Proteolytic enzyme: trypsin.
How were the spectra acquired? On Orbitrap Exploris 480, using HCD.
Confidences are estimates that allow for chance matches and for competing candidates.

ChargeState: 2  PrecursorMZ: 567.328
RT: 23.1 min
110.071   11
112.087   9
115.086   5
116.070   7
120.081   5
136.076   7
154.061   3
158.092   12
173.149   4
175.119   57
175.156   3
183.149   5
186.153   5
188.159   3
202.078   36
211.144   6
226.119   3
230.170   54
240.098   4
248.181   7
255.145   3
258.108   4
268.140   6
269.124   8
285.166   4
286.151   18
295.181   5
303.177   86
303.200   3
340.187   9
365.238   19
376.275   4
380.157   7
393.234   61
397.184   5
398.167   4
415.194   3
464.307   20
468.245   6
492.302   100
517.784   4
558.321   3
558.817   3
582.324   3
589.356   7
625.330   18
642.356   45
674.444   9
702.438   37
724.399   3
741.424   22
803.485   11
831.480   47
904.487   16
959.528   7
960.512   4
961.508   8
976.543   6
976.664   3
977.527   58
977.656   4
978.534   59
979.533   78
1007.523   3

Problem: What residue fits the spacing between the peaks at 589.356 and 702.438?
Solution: The gap is 113.082, which matches leucine or isoleucine (L/I), residue mass 113.084.

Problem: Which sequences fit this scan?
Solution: [TMT6plex]-YVPLEQR [99%]

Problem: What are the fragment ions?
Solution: 112.09 = immonium R-NH3, 136.08 = immonium Y, 158.09 = y1-NH3, 175.12 = y1, 183.15 = internal PL-CO, 211.14 = internal PL, 230.17 = intact tag, 240.10 = internal EQ-H2O, 258.11 = internal EQ, 285.17 = y2-H2O, 286.15 = y2-NH3, 303.18 = y2, 340.19 = internal PLE, 365.24 = a1, 393.23 = b1, 415.19 = y3-NH3, 464.31 = a2, 468.25 = internal PLEQ, 492.30 = b2, 558.32 = prec-H2O++, 558.82 = prec-NH3++, 589.36 = b3, 625.33 = y5-NH3, 642.36 = y5, 674.44 = a4, 702.44 = b4, 724.40 = y6-NH3, 741.42 = y6, 803.49 = a5, 831.48 = b5

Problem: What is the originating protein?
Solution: cytochrome-c oxidase (ccoN, A0AAD0YWJ4, Chryseobacterium indologenes), residues 726 to 732.